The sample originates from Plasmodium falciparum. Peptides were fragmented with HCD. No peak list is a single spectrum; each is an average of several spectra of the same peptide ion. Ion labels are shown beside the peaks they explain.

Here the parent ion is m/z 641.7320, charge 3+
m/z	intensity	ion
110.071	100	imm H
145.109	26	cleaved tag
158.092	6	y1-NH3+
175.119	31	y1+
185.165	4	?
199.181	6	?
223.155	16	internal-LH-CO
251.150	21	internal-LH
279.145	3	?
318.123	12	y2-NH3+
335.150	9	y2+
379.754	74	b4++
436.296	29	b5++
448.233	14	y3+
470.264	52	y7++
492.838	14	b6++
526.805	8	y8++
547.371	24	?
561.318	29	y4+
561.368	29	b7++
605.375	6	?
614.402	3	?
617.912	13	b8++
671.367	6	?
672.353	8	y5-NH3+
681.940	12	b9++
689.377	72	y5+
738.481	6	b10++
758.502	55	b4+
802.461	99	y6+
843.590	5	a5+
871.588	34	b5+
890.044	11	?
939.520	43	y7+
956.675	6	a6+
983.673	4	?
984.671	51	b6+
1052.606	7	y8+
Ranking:
1. (itraq4)-K(itraq4)LLDLLHLQLIC(cam)R [very high]
Calculated mass: 1922.1743 Da